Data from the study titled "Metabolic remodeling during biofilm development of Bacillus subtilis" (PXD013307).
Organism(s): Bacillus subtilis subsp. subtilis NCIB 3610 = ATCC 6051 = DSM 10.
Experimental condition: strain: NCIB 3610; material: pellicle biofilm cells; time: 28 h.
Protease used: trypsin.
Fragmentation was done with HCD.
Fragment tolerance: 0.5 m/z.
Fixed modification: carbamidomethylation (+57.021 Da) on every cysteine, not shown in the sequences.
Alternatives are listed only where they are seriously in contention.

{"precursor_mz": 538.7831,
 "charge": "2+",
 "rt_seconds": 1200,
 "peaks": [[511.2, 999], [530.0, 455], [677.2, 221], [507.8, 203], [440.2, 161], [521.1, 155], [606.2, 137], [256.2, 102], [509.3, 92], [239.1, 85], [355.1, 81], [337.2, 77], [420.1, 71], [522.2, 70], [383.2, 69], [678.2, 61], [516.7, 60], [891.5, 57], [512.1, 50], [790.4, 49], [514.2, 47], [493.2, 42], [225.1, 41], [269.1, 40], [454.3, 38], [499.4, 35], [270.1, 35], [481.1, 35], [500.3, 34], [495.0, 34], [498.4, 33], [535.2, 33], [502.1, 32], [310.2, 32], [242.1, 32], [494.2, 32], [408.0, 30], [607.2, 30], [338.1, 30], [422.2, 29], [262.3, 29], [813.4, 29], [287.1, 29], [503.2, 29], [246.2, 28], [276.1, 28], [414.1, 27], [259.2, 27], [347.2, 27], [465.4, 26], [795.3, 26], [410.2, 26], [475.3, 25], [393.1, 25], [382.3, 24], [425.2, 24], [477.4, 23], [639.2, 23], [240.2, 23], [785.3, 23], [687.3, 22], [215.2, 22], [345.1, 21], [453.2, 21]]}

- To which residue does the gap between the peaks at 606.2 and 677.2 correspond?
  The residue matching the gap of 71.0 is alanine (A), residue mass 71.0.

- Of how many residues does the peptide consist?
  Its length is 11 residues.

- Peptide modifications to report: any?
  Nope.

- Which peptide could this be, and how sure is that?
  QGTIAADSSVK
Posterior probability: 0.99

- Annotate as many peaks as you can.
  y2 246.2
b3-H2O 269.1
b3 287.1
b4-NH3 383.2
y4 420.1
b5-H2O 453.2
precursor-H2O^2 530.0
y5 535.2
y6 606.2
y6 M+1 607.2
b7-H2O 639.2
y7 677.2
y7 M+1 678.2
y8 790.4
b9-H2O 813.4
y9 891.5

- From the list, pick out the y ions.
  y2, y4, y5, y6, y7, y8 and y9.

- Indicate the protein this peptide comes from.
  Uncharacterized protein YgaN (ygaN, P97028), residues 106 to 116.